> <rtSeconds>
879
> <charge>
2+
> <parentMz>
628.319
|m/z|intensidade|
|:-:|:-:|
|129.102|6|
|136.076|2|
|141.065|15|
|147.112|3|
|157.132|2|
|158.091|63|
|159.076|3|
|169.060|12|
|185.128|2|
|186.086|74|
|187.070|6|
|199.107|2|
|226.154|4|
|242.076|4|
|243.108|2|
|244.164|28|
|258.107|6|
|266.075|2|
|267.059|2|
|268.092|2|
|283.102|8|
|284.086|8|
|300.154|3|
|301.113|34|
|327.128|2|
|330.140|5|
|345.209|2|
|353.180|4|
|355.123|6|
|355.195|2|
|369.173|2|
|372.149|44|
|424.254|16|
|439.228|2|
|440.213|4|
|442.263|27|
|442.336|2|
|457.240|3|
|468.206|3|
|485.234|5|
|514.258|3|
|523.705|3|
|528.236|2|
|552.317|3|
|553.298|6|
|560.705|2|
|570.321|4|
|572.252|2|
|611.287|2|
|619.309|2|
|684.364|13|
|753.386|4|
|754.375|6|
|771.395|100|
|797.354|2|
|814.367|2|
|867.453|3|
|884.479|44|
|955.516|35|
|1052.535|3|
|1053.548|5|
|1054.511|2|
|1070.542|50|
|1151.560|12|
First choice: NADAISNQPTPK
How sure: very high, 99%
Mods: none | Chemical formula: C52H86N16O20 | Calculated monoisotopic mass: 1254.6204 Da | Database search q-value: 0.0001 | From protein: Isoform d of A-to-I RNA editing regulator adr-1 (adr-1, Q9U3D6-2) | Species: Caenorhabditis elegans | Observed mass: 1254.623 Da
Peak labels:
- y7, 771.395
- b2, 186.086
- a2, 158.091
- y10, 1070.542
- b4, 372.149
- y8, 884.479
- y9, 955.516
- b3, 301.113
- y2, 244.164
- y4, 442.263
- y4-H2O, 424.254
- y6, 684.364
- b2-NH3, 169.060
- b3-H2O, 283.102
- b3-NH3, 284.086
- y5-NH3, 553.298
- b4-NH3, 355.123
- y1-H2O, 129.102
- internal ADA, 258.107
- y7-NH3, 754.375
- internal AD, 187.070
- internal SNQ, 330.140
- b5, 485.234
- y7-H2O, 753.386
- y5, 570.321
- y2-H2O, 226.154
- internal DAI, 300.154
- internal AD-CO, 159.076
- b5-NH3, 468.206
- y1, 147.112
- y10-H2O, 1052.535
- y8-NH3, 867.453
- a5, 457.240
- y5-H2O, 552.317
- y3, 345.209
- b8, 814.367
- precursor-H2O 2+, 619.309
- internal AI-CO, 157.132
- internal PT, 199.107
- internal NQ, 243.108
- internal AI, 185.128

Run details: The sample was obtained from Caenorhabditis elegans. Embryo extracts incubated with GFP-Trap beads, washed, boiled in SDS buffer, SDS-PAGE and in-gel digestion; nanoLC (C18, 73-min gradient) on Orbitrap Exploris 480 with FAIMS Pro (CV -45/-65), DDA, label-free quantification. The protein sample was treated with trypsin for digestion. Instrument: Orbitrap Exploris 480; fragmentation: HCD.